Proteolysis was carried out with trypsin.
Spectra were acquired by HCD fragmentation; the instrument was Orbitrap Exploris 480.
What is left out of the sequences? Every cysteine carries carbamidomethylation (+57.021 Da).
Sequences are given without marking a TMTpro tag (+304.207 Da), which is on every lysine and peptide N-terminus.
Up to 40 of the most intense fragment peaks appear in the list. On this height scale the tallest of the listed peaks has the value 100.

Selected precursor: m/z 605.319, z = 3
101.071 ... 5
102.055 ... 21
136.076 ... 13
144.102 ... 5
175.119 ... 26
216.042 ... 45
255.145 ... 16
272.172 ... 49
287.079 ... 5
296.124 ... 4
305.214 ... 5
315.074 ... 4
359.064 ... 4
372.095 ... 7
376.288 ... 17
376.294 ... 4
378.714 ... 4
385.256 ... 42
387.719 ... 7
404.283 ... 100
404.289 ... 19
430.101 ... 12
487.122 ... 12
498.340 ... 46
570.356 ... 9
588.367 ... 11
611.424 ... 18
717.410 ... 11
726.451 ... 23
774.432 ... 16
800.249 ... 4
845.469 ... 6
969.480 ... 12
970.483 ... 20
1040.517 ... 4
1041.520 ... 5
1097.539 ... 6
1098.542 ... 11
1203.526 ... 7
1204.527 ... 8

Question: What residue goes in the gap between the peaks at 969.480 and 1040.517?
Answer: The two peaks differ by 71.037; this matches alanine (A), residue mass 71.037.

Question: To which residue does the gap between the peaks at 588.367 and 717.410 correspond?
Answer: The spacing comes out at 129.043. That corresponds to glutamate (E), residue mass 129.043.

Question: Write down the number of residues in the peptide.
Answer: 13 residues in total.

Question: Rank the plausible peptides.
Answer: VPSEGAY(ph)DIILPR (confidence 0.99)

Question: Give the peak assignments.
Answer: 102.06 -> E immonium, 136.08 -> Y immonium, 175.12 -> y1, 216.04 -> Y(ph) immonium, 255.15 -> y2-NH3, 272.17 -> y2, 287.08 -> int AY(ph)-CO, 305.21 -> whole tag, 315.07 -> int AY(ph), 359.06 -> int Y(ph)D, 372.10 -> int GAY(ph), 376.29 -> a1, 385.26 -> y3, 404.28 -> b1, 430.10 -> int AY(ph)D, 487.12 -> int GAY(ph)D, 498.34 -> y4, 570.36 -> b3-H2O, 588.37 -> b3, 611.42 -> y5, 717.41 -> b4, 726.45 -> y6, 774.43 -> b5, 845.47 -> b6, 969.48 -> y7, 1040.52 -> y8, 1097.54 -> y9, 1203.53 -> b8, 1204.53 -> b8 iso1

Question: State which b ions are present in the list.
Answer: b1, b3, b4, b5, b6 and b8.